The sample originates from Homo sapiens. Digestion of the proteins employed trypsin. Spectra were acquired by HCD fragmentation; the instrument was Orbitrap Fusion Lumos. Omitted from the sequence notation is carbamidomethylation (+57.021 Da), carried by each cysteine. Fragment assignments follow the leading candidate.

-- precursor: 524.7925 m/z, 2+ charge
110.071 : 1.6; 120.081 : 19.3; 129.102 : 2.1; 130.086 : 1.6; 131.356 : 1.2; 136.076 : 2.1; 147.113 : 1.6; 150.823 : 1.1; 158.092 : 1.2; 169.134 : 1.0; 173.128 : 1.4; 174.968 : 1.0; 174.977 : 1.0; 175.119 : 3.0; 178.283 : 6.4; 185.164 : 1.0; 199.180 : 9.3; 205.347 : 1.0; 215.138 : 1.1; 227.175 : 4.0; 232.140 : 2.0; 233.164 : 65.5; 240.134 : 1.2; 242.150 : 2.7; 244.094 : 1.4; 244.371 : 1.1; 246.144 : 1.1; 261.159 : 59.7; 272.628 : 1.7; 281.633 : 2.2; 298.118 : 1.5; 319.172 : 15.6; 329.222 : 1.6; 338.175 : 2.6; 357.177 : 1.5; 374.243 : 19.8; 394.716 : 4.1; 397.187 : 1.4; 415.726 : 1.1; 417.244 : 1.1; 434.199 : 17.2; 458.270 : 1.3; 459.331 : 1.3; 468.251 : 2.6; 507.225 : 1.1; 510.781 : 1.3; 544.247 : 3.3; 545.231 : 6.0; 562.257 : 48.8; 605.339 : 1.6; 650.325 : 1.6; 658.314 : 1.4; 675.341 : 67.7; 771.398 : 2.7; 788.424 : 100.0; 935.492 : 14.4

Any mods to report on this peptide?
The answer is no.

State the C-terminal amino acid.
Arginine, symbol R.

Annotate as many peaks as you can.
175.12: y1 +R
232.14: y2 +G
319.17: y3 +S
434.20: y4 +D
562.26: y5 +Q
281.63: y5++
675.34: y6 +L
338.18: y6++
788.42: y7 +L
394.72: y7++
935.49: y8 +F
468.25: y8++
261.16: b2 +LF
374.24: b3 +L
158.09: y1-NH3
544.25: y5-H2O
545.23: y5-NH3
272.63: y5-H2O++
658.31: y6-NH3
771.40: y7-NH3
233.16: a2
199.18: internal LL-CO
227.18: internal LL
242.15: internal LQ
244.09: internal QD
357.18: internal LQD
120.08: imm F

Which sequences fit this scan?
LFLLQDSGR [confident]

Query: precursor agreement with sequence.
Taking 524.7929 as the calculated m/z, the error equals -0.8 ppm.

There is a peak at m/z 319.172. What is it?
m/z 319.172: y3, the last 3 residues (SGR), charge 1+.